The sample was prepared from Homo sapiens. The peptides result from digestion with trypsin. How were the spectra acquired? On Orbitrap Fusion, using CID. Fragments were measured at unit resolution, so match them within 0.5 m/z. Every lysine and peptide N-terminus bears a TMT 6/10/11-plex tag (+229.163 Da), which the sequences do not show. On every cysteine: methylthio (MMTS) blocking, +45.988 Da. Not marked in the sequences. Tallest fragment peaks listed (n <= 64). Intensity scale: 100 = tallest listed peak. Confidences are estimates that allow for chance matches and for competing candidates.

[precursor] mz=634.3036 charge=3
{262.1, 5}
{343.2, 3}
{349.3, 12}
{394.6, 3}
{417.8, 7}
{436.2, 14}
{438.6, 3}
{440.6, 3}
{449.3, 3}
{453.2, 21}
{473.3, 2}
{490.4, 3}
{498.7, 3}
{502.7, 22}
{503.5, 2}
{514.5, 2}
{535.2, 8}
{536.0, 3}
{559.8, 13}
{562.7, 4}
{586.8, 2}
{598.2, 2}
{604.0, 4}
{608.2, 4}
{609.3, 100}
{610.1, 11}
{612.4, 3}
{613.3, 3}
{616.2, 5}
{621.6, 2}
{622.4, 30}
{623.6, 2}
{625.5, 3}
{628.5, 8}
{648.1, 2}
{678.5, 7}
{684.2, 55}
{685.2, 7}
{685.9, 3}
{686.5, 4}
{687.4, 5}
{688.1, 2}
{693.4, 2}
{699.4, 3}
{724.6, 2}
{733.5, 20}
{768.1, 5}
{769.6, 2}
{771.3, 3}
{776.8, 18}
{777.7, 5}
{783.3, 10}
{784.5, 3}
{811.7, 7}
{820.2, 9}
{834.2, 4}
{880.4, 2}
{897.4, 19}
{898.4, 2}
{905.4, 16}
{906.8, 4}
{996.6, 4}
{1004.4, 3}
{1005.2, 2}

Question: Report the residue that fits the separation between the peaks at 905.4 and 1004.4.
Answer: Peak-to-peak difference 99.0; matches valine (V), residue mass 99.1.

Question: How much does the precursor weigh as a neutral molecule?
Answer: The neutral mass is 1899.889 Da, from (m/z − 1.00728) × 3.

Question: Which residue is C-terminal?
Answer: Arginine [R].

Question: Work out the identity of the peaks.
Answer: y2 (262.1) | b1 (343.2) | y3 (349.3) | y4 (436.2) | y8^2 (449.3) | b7^2 (453.2) | b8^2 (502.7) | y5 (535.2) | y5 iso1 (536.0) | b9^2 (559.8) | y11^2 (562.7) | b10^2 (609.3) | y12^2 (612.4) | y6 (684.2) | y6 iso1 (685.2) | b12^2 (733.5) | b13^2 (776.8) | y7 (783.3) | b14^2 (820.2) | y8 (897.4) | y8 iso1 (898.4) | b7 (905.4) | y9 (996.6) | b8 (1004.4)

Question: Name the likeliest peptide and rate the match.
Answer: LCEGVGAVNVCVSSSR
Reliability: 99%

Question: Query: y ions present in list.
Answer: y2, y3, y4, y5, y6, y7, y8, y9, y11 and y12.

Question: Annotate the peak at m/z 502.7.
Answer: That peak, m/z 502.7, is b8^2: the first 8 residues (LCEGVGAV), charge 2+.